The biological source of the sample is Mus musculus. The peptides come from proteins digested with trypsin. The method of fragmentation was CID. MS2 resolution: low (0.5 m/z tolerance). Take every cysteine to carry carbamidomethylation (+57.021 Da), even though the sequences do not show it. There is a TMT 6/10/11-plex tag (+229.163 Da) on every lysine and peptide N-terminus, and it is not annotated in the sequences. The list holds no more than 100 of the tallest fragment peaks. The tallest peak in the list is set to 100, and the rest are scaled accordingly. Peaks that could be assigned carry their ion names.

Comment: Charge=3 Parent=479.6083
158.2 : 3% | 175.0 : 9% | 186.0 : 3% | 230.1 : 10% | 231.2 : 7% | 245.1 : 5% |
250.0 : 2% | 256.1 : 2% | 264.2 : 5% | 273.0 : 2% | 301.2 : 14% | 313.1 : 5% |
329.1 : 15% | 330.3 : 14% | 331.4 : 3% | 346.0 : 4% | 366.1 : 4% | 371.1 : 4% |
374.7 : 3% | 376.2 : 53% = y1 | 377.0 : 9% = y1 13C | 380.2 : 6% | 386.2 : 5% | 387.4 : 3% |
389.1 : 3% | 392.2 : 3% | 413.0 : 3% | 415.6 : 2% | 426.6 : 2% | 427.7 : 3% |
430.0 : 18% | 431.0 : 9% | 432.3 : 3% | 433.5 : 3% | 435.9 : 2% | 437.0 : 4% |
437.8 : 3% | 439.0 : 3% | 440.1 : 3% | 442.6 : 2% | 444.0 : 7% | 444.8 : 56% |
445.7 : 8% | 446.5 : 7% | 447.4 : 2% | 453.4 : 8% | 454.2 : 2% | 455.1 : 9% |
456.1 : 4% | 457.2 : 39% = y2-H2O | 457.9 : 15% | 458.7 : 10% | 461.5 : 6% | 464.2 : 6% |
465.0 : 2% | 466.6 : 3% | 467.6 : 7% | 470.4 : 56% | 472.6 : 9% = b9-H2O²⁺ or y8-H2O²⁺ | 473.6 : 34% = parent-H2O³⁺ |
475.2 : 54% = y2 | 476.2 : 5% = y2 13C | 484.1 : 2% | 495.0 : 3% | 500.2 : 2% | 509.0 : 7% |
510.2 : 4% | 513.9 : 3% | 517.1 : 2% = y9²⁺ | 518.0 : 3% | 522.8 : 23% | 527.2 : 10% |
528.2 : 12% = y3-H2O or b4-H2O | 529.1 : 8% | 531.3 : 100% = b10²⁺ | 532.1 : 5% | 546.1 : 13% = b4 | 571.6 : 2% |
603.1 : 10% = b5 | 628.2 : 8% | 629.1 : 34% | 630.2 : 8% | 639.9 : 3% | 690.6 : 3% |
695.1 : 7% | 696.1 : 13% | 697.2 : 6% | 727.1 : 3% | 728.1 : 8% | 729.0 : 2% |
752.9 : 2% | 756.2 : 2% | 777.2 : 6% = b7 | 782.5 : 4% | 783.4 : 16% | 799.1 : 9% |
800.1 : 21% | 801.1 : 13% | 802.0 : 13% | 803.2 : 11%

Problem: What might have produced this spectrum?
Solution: {"SSAAGSSNAVK": "fairly confident, 90%"}

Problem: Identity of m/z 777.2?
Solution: Ion: b7. m/z: 777.2. Corresponds to the first 7 residues (SSAAGSS), charge 1+.

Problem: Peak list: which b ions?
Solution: b4, b5, b7 and b10.

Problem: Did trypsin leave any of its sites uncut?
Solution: None present.